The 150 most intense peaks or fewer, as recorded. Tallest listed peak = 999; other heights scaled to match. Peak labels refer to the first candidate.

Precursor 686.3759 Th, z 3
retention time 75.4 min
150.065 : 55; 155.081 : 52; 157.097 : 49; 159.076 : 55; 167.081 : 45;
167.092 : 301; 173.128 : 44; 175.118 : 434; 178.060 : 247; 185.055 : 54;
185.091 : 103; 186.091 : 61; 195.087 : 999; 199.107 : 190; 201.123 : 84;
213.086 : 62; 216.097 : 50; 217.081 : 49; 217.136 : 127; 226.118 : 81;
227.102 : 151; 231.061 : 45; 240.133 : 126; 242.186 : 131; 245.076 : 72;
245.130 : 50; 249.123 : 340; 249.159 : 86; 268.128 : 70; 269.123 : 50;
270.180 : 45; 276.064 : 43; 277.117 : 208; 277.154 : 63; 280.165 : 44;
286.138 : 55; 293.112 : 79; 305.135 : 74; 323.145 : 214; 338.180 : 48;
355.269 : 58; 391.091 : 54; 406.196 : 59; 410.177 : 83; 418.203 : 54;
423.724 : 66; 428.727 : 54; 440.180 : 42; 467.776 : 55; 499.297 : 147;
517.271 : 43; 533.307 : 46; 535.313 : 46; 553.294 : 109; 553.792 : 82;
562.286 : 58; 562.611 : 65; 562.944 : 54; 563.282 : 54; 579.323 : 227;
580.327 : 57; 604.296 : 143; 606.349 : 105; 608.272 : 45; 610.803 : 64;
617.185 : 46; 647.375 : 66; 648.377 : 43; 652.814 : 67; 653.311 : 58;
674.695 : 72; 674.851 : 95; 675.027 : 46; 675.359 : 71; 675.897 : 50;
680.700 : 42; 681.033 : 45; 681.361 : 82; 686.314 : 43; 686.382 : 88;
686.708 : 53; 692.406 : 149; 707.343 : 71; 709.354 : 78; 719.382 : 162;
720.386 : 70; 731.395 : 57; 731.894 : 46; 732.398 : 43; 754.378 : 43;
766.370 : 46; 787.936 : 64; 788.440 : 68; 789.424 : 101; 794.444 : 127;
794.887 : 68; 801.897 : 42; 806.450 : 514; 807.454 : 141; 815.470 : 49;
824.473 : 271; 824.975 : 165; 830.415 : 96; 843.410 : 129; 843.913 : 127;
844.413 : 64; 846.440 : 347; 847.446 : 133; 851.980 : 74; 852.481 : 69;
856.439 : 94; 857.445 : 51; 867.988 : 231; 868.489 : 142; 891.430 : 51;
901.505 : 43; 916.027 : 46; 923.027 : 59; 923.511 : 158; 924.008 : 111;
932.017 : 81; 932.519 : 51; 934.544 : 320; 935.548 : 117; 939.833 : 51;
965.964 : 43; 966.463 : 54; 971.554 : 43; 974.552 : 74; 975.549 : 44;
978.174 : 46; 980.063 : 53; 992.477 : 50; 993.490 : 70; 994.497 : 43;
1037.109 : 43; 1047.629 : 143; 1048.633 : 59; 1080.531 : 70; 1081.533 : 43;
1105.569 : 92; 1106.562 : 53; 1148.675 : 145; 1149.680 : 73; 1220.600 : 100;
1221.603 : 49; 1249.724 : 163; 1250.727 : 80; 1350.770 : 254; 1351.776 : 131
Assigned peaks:
mz,ion
157.097,SP-CO internal
167.081,SP-H2O internal
167.092,a2
173.128,TV-CO internal
175.118,y1
185.091,SP internal
195.087,b2
199.107,PT internal
201.123,TV internal
216.097,QS internal
242.186,LK internal
249.159,LY-CO internal
268.128,SPT-H2O internal
277.154,LY internal
286.138,SPT internal
305.135,b3-H2O
323.145,b3
338.180,y2
410.177,b4
467.776,y8++
562.286,b11++
579.323,y5
580.327,y5 iso1
608.272,b6
674.851,b13-NH3++
675.359,b13-NH3++ iso1
680.700,precursor-NH3+++
681.033,precursor-NH3+++ iso1
692.406,y6
707.343,b7
789.424,y7-NH3
806.450,y7
807.454,y7 iso1
815.470,y15-H2O++
824.473,y15++
824.975,y15++ iso1
867.988,y16++
868.489,y16++ iso1
891.430,b9-H2O
923.511,y17-NH3++
924.008,y17-NH3++ iso1
932.017,y17++
932.519,y17++ iso1
934.544,y8
935.548,y8 iso1
992.477,b10-H2O
1047.629,y9
1048.633,y9 iso1
1105.569,b11-H2O
1148.675,y10
1149.680,y10 iso1
1249.724,y11
1250.727,y11 iso1
1350.770,y12
1351.776,y12 iso1
Potential peptides:
* GHQSPTVTTTLKNLGALYR: confident, 99%
Formula: C90H149N27O28; Intensity explained: 52%; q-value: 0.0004; Observed mass: 2056.106 Da; Order not shown by the fragments: G1-H2, P5-T6, G15-L17

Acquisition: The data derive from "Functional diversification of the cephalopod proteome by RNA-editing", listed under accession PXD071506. The study's record names Homo sapiens and Doryteuthis pealeii. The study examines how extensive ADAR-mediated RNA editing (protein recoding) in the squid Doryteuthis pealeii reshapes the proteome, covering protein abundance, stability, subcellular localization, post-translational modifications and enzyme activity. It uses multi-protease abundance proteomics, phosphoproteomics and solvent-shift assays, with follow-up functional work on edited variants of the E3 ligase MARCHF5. The peptides result from digestion with trypsin. Setup: Orbitrap Exploris 480, HCD.